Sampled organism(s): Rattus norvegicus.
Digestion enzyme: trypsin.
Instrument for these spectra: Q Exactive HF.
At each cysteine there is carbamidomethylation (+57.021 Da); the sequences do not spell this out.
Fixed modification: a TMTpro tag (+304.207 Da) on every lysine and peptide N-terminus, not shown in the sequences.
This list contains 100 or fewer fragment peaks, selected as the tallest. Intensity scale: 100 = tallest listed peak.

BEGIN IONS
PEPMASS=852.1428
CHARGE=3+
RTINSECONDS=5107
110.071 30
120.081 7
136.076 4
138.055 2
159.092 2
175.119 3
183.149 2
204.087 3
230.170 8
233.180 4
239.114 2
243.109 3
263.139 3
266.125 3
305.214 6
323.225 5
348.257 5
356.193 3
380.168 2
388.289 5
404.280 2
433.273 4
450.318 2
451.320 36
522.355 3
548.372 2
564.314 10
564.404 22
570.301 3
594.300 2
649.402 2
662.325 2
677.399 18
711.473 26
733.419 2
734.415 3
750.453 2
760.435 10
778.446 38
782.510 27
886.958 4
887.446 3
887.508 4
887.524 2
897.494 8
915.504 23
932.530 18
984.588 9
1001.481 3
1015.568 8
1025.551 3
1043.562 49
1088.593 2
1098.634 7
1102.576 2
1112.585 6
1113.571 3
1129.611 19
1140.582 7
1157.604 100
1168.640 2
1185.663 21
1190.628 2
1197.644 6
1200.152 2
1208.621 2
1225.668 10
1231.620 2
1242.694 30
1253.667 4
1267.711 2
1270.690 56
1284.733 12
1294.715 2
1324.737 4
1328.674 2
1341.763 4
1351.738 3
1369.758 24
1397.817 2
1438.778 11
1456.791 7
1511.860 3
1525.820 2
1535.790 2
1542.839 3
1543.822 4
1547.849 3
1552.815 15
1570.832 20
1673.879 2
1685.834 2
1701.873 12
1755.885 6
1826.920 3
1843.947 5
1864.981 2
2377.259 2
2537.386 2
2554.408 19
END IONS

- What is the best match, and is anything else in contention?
  GAMLTHQNIVSNMAAFLK
Chance of being right: 99%

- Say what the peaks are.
  451.320,y(1)+
564.404,y(2)+
711.473,y(3)+
782.510,y(4)+
984.588,y(6)+
1098.634,y(7)+
1185.663,y(8)+
1284.733,y(9)+
1397.817,y(10)+
1511.860,y(11)+
433.273,b(2)+
564.314,b(3)+
677.399,b(4)+
778.446,b(5)+
915.504,b(6)+
1043.562,b(7)+
1157.604,b(8)+
1270.690,b(9)+
1369.758,b(10)+
1456.791,b(11)+
1570.832,b(12)+
1701.873,b(13)+
886.958,b(14)++
1843.947,b(15)+
1168.640,y(8)-NH3+
1267.711,y(9)-NH3+
760.435,b(5)-H2O+
897.494,b(6)-H2O+
1025.551,b(7)-H2O+
1140.582,b(8)-NH3+
570.301,b(8)-H2O++
1253.667,b(9)-NH3+
1351.738,b(10)-H2O+
1438.778,b(11)-H2O+
1552.815,b(12)-H2O+
1755.885,b(14)-NH3+
1826.920,b(15)-NH3+
649.402,a(4)+
750.453,a(5)+
887.508,a(6)+
1015.568,a(7)+
1129.611,a(8)+
1242.694,a(9)+
1341.763,a(10)+
1542.839,a(12)+
1673.879,a(13)+
2554.408,precursor+
239.114,internal TH
243.109,internal QN
266.125,internal HQ
356.193,internal QNI
380.168,internal HQN
110.071,immonium H
120.081,immonium F
305.214,whole tag

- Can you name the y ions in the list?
  y1, y2, y3, y4, y6, y7, y8, y9, y10 and y11.